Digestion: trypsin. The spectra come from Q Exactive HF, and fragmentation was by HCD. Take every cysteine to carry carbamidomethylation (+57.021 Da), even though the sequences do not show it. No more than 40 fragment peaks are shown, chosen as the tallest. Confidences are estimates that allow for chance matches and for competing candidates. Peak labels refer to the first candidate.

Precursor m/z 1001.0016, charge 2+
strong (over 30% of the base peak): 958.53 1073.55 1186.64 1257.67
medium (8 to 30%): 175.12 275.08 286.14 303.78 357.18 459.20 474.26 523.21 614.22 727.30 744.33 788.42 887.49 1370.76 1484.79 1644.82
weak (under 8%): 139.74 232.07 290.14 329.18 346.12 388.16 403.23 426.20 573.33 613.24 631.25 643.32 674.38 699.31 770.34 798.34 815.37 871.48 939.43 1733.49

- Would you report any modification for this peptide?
  The answer is no.

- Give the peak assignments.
  175.12 (y1 +R), 290.14 (y2 +D), 403.23 (y3 +L), 474.26 (y4 +A), 573.33 (y5 +V), 674.38 (y6 +T), 788.42 (y7 +N), 887.49 (y8 +V), 958.53 (y9 +A), 1073.55 (y10 +D), 1186.64 (y11 +L), 1257.67 (y12 +A), 1370.76 (y13 +I), 1484.79 (y14 +N), 1644.82 (y15 +C), 286.14 (b3 +GDL), 357.18 (b4 +A), 631.25 (b6 +CN), 744.33 (b7 +I), 815.37 (b8 +A), 613.24 (b6-H2O), 614.22 (b6-NH3), 727.30 (b7-NH3), 798.34 (b8-NH3), 329.18 (a4), 232.07 (AC internal), 275.08 (CN internal), 346.12 (ACN internal), 388.16 (CNI internal), 459.20 (LACN internal)

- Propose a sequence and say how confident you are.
  GDLACNIALDAVNTVALDR, very high, 99%